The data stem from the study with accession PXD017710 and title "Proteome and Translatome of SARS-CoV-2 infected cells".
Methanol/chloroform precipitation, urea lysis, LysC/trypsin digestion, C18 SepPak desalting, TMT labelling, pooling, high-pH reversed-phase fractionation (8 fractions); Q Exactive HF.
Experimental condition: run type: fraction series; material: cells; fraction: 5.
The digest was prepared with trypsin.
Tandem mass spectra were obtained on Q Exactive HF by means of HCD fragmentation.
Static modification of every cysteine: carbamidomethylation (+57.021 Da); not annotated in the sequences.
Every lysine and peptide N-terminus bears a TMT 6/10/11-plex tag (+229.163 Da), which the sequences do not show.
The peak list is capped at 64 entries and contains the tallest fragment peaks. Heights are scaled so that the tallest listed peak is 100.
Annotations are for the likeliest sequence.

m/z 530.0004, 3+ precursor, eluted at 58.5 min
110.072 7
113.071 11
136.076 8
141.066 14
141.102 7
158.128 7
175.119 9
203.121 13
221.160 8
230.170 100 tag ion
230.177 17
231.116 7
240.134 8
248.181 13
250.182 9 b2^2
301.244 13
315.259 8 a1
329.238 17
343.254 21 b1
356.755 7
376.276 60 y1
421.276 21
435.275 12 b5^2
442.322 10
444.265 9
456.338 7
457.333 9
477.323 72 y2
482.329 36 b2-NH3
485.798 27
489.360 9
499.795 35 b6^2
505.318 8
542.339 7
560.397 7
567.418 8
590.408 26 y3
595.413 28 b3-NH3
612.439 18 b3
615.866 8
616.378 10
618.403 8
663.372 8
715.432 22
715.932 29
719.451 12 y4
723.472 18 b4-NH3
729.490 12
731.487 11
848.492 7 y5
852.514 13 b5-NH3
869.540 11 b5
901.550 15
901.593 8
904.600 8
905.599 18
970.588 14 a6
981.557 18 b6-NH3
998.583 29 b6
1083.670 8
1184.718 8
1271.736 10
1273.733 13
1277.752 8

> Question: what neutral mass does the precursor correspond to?
1586.979 Da [(m/z − 1.00728) × 3].

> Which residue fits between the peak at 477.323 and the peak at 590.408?
The gap is 113.085, which matches leucine or isoleucine (L/I), residue mass 113.084.

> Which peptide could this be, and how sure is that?
LRLQEEITK
Confidence: 99%

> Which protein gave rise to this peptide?
Ubiquitin carboxyl-terminal hydrolase 14 (USP14, P54578), residues 292 to 300.

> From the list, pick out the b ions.
b1, b2, b3, b5 and b6.

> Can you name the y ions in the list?
y1, y2, y3, y4 and y5.